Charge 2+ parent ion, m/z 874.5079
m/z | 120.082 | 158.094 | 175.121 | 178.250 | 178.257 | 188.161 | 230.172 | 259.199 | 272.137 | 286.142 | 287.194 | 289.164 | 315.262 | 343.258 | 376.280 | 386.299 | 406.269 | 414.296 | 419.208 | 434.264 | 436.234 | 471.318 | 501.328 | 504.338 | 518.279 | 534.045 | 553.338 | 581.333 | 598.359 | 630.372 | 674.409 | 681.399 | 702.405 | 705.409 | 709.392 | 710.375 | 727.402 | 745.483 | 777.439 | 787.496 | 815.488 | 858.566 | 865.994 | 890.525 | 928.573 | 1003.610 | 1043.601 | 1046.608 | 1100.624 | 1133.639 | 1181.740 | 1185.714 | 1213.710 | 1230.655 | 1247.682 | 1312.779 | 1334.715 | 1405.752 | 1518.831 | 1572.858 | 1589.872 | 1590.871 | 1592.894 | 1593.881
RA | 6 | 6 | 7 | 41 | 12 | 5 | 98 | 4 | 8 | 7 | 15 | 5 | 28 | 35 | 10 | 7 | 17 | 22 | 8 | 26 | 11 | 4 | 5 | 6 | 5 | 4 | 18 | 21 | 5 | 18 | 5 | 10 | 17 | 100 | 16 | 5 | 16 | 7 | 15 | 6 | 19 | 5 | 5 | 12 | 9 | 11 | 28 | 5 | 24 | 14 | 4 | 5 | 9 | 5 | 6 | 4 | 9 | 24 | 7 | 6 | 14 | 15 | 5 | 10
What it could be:
#1 [+229.1629]-LASNSLLDGLVFGGR: 0.99
Mods: a TMT 6/10/11-plex tag on the N-terminus
Chemical formula: C75[13C]4H131N20[15N]O23
Theoretical neutral mass: 1746.9831 Da
Mass error: +10.4 ppm
Bond coverage: 13 of 14
Species: Desulfitobacterium hafniense
Residues whose order the peaks leave open: none
Annotated peaks: 175.121 (y1) | 289.164 (y3) | 436.234 (y4) | 705.409 (y7) | 1046.608 (y10) | 1133.639 (y11) | 1247.682 (y12) | 1334.715 (y13) | 1405.752 (y14) | 343.258 (b1) | 414.296 (b2) | 501.328 (b3) | 702.405 (b5) | 815.488 (b6) | 928.573 (b7) | 1043.601 (b8) | 1100.624 (b9) | 1213.710 (b10) | 1312.779 (b11) | 158.094 (y1-NH3) | 272.137 (y3-NH3) | 419.208 (y4-NH3) | 518.279 (y5-NH3) | 1230.655 (y12-NH3) | 315.262 (a1) | 386.299 (a2) | 674.409 (a5) | 787.496 (a6) | 1185.714 (a10) | 865.994 (prec-NH3++) | 286.142 (LDG internal) | 120.082 (immonium F) | 230.172 (cleaved tag)

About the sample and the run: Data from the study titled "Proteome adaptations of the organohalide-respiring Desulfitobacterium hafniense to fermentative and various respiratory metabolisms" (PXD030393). Sample origin: Desulfitobacterium hafniense DCB-2. Sample details: strain: DCB-2; material: cells; extract: OFF-Gel peptide fraction; fraction: 07. Proteolysis: trypsin. Mass spectrometer Orbitrap Fusion Lumos, fragmentation HCD.